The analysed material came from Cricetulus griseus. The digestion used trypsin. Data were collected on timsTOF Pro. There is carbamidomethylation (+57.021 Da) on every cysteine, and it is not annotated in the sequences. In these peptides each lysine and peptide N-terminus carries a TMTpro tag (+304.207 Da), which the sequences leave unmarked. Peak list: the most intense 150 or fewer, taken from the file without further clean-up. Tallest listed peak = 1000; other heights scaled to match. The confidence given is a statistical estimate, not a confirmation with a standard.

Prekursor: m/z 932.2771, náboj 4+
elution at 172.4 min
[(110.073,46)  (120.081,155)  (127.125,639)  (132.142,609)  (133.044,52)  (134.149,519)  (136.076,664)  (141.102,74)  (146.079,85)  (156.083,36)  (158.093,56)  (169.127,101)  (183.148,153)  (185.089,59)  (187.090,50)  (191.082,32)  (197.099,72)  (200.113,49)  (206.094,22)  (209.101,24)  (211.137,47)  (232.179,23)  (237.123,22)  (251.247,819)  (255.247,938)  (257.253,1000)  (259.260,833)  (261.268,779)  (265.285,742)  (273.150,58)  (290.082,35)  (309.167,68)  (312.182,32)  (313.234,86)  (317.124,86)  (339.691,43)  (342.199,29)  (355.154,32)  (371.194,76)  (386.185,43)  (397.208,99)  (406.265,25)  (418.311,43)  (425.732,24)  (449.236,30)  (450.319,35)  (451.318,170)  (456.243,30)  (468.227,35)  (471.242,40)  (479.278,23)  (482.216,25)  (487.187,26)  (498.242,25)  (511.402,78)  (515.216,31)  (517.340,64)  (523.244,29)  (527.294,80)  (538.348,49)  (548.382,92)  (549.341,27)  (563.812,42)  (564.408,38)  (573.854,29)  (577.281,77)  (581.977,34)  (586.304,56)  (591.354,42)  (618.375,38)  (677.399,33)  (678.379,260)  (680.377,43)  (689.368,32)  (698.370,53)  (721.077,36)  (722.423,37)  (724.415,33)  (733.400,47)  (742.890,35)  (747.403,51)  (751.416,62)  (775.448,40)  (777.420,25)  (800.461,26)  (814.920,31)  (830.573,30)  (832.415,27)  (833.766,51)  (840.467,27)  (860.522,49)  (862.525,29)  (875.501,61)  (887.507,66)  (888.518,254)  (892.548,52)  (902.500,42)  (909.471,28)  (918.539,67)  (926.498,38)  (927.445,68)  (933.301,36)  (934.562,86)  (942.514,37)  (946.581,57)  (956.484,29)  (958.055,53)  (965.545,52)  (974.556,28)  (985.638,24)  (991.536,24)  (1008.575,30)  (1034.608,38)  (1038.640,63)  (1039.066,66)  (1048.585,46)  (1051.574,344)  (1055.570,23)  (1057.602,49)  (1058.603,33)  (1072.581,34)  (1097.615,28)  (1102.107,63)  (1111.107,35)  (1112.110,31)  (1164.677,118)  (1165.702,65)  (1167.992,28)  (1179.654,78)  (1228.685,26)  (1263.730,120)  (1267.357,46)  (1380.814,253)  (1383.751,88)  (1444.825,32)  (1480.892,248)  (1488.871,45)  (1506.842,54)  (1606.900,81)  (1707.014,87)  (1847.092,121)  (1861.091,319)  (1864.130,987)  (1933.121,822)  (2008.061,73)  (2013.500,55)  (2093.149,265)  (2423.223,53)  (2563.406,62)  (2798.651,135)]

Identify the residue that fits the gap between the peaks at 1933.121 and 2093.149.
Difference 160.028, in line with cysteine (C) with carbamidomethylation (residue mass 160.031).

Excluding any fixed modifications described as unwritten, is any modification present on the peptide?
No modification to report.

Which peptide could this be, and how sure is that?
LMEPIYLVEIQCPEQVVGGIYGVLNRK
Match confidence: 90%

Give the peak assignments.
reporter ion 127.125; reporter ion 132.142; Imm-C(cam) 133.044; reporter ion 134.149; Imm-Y 136.076; int. EIQ 371.194; y1 451.318; int. EQVV 456.243; b2 549.341; b3 678.379; b4 775.448; a5 860.522; b5 888.518; y14(2+) 918.539; y15-18(2+) 958.055; b6 1051.574; y17-18(2+) 1102.107; y17(2+) 1111.107; b7 1164.677; b8 1263.730; y10 1380.814; y13 1707.014; y15 1933.121; y16 2093.149

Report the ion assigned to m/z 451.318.
The peak at m/z 451.318 comes from y1, that is, the last residue (K), charge 1+.

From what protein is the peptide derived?
Elongation factor 2 (EEF2, P09445), residues 740 to 766; it is shared, with other genes numbering 3.

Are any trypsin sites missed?
The missed-cleavage count is 1, with no cut after R26.

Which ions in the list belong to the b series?
b2, b3, b4, b5, b6, b7 and b8.